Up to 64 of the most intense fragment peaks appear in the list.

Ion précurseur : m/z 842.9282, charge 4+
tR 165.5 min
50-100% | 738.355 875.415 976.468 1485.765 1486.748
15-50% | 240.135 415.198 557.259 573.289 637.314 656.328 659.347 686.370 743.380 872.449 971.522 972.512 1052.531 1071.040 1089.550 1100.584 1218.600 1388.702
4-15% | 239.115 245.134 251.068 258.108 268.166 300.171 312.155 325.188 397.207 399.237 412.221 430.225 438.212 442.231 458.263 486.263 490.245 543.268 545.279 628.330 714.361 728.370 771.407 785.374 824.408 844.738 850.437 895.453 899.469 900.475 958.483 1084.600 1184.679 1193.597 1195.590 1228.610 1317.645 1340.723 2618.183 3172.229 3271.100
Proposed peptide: VTEKDIWVQEPESKDVPAVEITHTFWER
Chance of being right: 99%
Lower-ranked matches: none in contention
Monoisotopic mass: 3367.6725 Da
Precursor mass error: +3.3 ppm
Explained intensity: 69%
Protein: Amine oxidase [flavin-containing] A (MAOA, P21397)
Protein positions: 466-493
Species: Homo sapiens
Peak labels: 490.245: y3 +WER, 637.314: y4 +F, 738.355: y5 +T, 875.415: y6 +H, 438.212: y6++, 976.468: y7 +T, 1089.550: y8 +I, 545.279: y8++, 1218.600: y9 +E, 1317.645: y10 +V, 1388.702: y11 +A, 1485.765: y12 +P, 743.380: y12++, 850.437: y14++ +DV, 1071.040: y18++, 714.361: y18+++, 458.263: b4, 573.289: b5 +D, 686.370: b6 +I, 872.449: b7 +W, 971.522: b8 +V, 486.263: b8++, 1228.610: b10 +QE, 312.155: b3-H2O, 239.115: internal TH, 258.108: internal QE, 268.166: internal VPA, 300.171: internal IW, 397.207: internal PAVE, 399.237: internal IWV, 415.198: internal DIW, 442.231: internal PESK, 557.259: internal PESKD, 656.328: internal PESKDV

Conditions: The sample was sourced from Homo sapiens. The sample: material: colon mucosa biopsy; clinical group: rheumatoid arthritis, gastrointestinal healthy; method: label-free LC-MS/MS, Q Exactive Plus, positive DDA. The peptides result from digestion with trypsin. The method of fragmentation was HCD.